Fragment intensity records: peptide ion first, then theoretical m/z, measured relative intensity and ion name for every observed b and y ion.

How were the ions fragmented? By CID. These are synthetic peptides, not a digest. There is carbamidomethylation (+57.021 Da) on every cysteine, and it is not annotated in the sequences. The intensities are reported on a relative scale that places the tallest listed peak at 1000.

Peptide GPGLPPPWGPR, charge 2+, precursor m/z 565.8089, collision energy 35
175.119 2 (y1), 212.103 54 (b3), 272.172 2 (y2)
306.666 2 (y5^2), 325.187 295 (b4), 329.193 6 (y3)
355.193 6 (y6^2), 403.719 250 (y7^2), 422.240 21 (b5)
460.261 16 (y8^2), 488.772 10 (y9^2), 515.273 2 (y4)
519.293 2 (b6), 537.298 39 (y10^2), 612.325 6 (y5)
616.345 1 (b7), 709.378 36 (y6), 802.425 5 (b8)
806.431 1000 (y7), 859.446 2 (b9), 919.515 9 (y8)
956.499 1 (b10), 976.536 4 (y9)

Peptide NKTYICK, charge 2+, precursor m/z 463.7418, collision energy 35
147.113 43 (y1), 243.145 221 (b2), 254.132 1 (b4^2)
292.149 5 (y4^2), 307.143 127 (y2), 344.193 82 (b3)
390.689 11 (b6^2), 406.720 179 (y6^2), 420.228 80 (y3)
507.256 26 (b4), 583.291 308 (y4), 620.340 69 (b5)
684.339 1000 (y5), 780.371 74 (b6), 812.433 11 (y6)

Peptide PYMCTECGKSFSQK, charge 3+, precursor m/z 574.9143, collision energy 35
181.605 3 (y3^2), 261.123 127 (b2), 275.171 5 (y2)
298.656 3 (y5^2), 362.203 19 (y3), 362.703 19 (y6^2)
391.214 11 (y7^2), 392.164 38 (b3), 471.229 90 (y8^2)
509.272 27 (y4), 535.750 15 (y9^2), 552.195 55 (b4)
586.274 42 (y10^2), 596.304 70 (y5), 607.736 1 (b10^2)
653.242 21 (b5), 666.290 229 (y11^2), 724.399 31 (y6)
731.810 1000 (y12^2), 781.420 35 (y7), 782.285 46 (b6)
788.815 28 (b13^2), 813.341 426 (y13^2), 941.451 28 (y8)
942.315 27 (b7), 999.337 5 (b8), 1070.494 9 (y9)
1127.432 4 (b9), 1171.541 11 (y10), 1214.464 1 (b10)
1331.572 3 (y11), 1361.532 2 (b11), 1448.564 1 (b12)

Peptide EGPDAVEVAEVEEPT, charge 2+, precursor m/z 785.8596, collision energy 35
217.118 1 (y2), 284.124 8 (b3), 346.161 105 (y3)
399.151 14 (b4), 470.188 29 (b5), 475.203 137 (y4)
569.257 171 (b6), 574.272 346 (y5), 698.299 148 (b7)
703.314 333 (y6), 774.352 452 (y7), 797.368 394 (b8)
868.405 431 (b9), 873.420 146 (y8), 997.447 638 (b10)
1002.463 211 (y9), 1096.516 433 (b11), 1101.531 46 (y10)
1172.568 12 (y11), 1225.558 419 (b12), 1287.595 1 (y12)
1354.601 1000 (b13), 1451.654 1 (b14)

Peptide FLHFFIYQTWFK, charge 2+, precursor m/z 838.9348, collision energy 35
261.160 4 (b2), 294.181 34 (y2), 398.219 167 (b3)
436.719 8 (y6^2), 480.261 47 (y3), 493.261 8 (y7^2)
545.287 104 (b4), 581.308 95 (y4), 599.308 1 (b9^2)
640.329 14 (y9^2), 692.348 136 (b10^2), 692.355 136 (b5)
708.859 1000 (y10^2), 709.367 1000 (y5), 765.401 58 (y11^2)
765.882 58 (b11^2), 805.440 164 (b6), 872.430 224 (y6)
968.503 75 (b7), 985.514 190 (y7), 1096.562 93 (b8)
1132.583 367 (y8), 1197.609 44 (b9), 1279.651 342 (y9)
1383.688 28 (b10), 1416.710 33 (y10), 1529.794 18 (y11)
1530.757 31 (b11)

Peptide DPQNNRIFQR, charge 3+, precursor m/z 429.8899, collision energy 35
152.092 2 (y2^2), 175.119 17 (y1), 213.087 100 (b2)
225.627 40 (y3^2), 282.169 21 (y4^2), 303.178 77 (y2)
341.146 54 (b3), 360.219 76 (y5^2), 363.170 152 (b6^2)
417.241 268 (y6^2), 419.712 191 (b7^2), 450.246 350 (y3)
455.188 43 (b4), 474.262 627 (y7^2), 493.246 19 (b8^2)
538.291 1000 (y8^2), 563.330 121 (y4), 569.231 27 (b5)
586.818 64 (y9^2), 725.333 16 (b6), 838.417 3 (b7)
985.485 1 (b8)

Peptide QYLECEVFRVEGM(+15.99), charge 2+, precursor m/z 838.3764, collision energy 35
292.129 83 (b2), 352.117 161 (y3), 405.213 155 (b3)
427.215 7 (y7^2), 451.186 286 (y4), 534.256 107 (b4)
571.752 49 (y9^2), 607.287 1000 (y5), 613.287 44 (b9^2)
636.273 82 (y10^2), 662.821 92 (b10^2), 692.815 126 (y11^2)
694.286 73 (b5), 727.343 399 (b11^2), 754.355 996 (y6)
755.853 441 (b12^2), 774.347 105 (y12^2), 823.329 84 (b6)
853.424 358 (y7), 922.398 227 (b7), 982.466 278 (y8)
1069.466 290 (b8), 1142.497 531 (y9), 1225.567 428 (b9)
1271.539 355 (y10), 1324.635 540 (b10), 1384.624 306 (y11)
1453.678 657 (b11), 1510.699 86 (b12), 1547.687 9 (y12)

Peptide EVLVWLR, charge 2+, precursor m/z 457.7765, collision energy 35
175.119 31 (y1), 229.118 45 (b2), 287.179 13 (y4^2)
288.203 196 (y2), 342.202 20 (b3), 343.721 63 (y5^2)
393.255 3 (y6^2), 441.271 38 (b4), 474.282 1000 (y3)
573.351 111 (y4), 627.350 7 (b5), 686.435 114 (y5)
740.434 9 (b6), 785.503 2 (y6)

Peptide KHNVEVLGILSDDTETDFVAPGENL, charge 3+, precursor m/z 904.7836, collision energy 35
266.161 1 (b2), 354.195 1 (b6^2), 375.187 2 (y3)
380.204 2 (b3), 410.737 4 (b7^2), 432.209 2 (y4)
439.248 6 (b8^2), 479.272 2 (b4), 495.790 67 (b9^2)
529.262 249 (y5), 552.332 21 (b10^2), 595.848 8 (b11^2)
600.299 106 (y6), 608.315 4 (b5), 653.362 9 (b12^2)
699.367 5 (y7), 707.383 14 (b6), 710.875 2 (b13^2)
761.399 10 (b14^2), 820.468 13 (b7), 825.920 25 (b15^2)
846.436 13 (y8), 876.444 18 (b16^2), 877.489 29 (b8)
933.958 25 (b17^2), 961.463 3 (y9), 990.573 20 (b9)
1007.492 34 (b18^2), 1057.026 360 (b19^2), 1062.510 8 (y10)
1092.545 1000 (b20^2), 1103.657 7 (b10), 1141.071 11 (b21^2)
1169.582 11 (b22^2), 1190.689 2 (b11), 1191.553 2 (y11)
1234.103 135 (b23^2), 1292.600 47 (y12), 1292.624 47 (y24^2)
1305.716 1 (b12), 1407.627 3 (y13), 1420.743 1 (b13)
1521.791 1 (b14), 1522.654 3 (y14), 1609.686 11 (y15)
1650.833 1 (b15), 1722.771 23 (y16), 1835.854 1 (y17)
1866.908 1 (b17), 1892.876 2 (y18)

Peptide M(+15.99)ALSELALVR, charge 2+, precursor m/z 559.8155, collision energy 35
175.119 70 (y1), 219.080 270 (b2), 274.187 122 (y2)
286.200 8 (y5^2), 332.164 349 (b3), 387.271 170 (y3)
394.237 6 (y7^2), 419.196 137 (b4), 450.779 36 (y8^2)
458.309 277 (y4), 486.298 27 (y9^2), 548.238 194 (b5)
571.393 427 (y5), 661.323 86 (b6), 700.435 437 (y6)
732.360 80 (b7), 787.467 1000 (y7), 845.444 90 (b8)
900.551 394 (y8), 944.512 107 (b9), 971.588 33 (y9)

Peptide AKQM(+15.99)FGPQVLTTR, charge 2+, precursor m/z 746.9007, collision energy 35
276.167 91 (y2), 328.198 89 (b3), 340.165 9 (b6^2)
359.216 34 (y6^2), 377.214 259 (y3), 407.743 35 (y7^2)
436.253 11 (y8^2), 475.233 57 (b4), 490.298 415 (y4)
502.255 17 (b9^2), 509.788 60 (y9^2), 583.305 25 (y10^2)
589.367 151 (y5), 609.321 23 (b11^2), 622.302 142 (b5)
647.335 133 (y11^2), 679.323 162 (b6), 711.382 204 (y12^2)
717.425 39 (y6), 776.376 4 (b7), 814.478 560 (y7)
871.500 1000 (y8), 904.435 53 (b8), 1003.503 144 (b9)
1018.568 618 (y9), 1116.587 160 (b10), 1165.603 383 (y10)
1217.635 59 (b11), 1293.662 166 (y11), 1318.682 57 (b12)

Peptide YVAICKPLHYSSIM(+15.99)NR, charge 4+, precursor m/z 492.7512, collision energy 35
175.119 3 (y1), 218.602 3 (y3^2), 263.139 49 (b2)
275.144 4 (y4^2), 289.162 10 (y2), 318.660 5 (y5^2)
334.176 8 (b3), 341.827 1 (y8^3), 361.532 3 (b9^3)
362.176 3 (y6^2), 368.197 2 (b6^2), 379.522 2 (y9^3)
411.873 8 (y10^3), 415.886 10 (b10^3), 436.197 45 (y3)
443.708 24 (y7^2), 444.897 11 (b11^3), 447.260 4 (b4)
454.571 4 (y11^3), 473.908 25 (b12^3), 507.915 17 (y12^3)
511.603 1 (b13^3), 512.237 4 (y8^2), 541.794 18 (b9^2)
545.610 31 (y13^3), 549.281 13 (y4), 560.614 3 (b14^3)
568.779 1 (y9^2), 569.289 1000 (y14^3), 598.629 2 (b15^3)
602.311 151 (y15^3), 607.291 5 (b5), 617.306 31 (y10^2)
623.326 6 (b10^2), 636.313 23 (y5), 666.842 4 (b11^2)
681.353 14 (y11^2), 710.358 34 (b12^2), 723.345 18 (y6)
735.386 1 (b6), 761.369 29 (y12^2), 766.900 6 (b13^2)
817.911 3 (y13^2), 840.418 1 (b14^2), 853.429 1 (y14^2)
886.409 8 (y7), 945.523 1 (b8), 1023.468 1 (y8)
1082.582 1 (b9), 1233.604 1 (y10)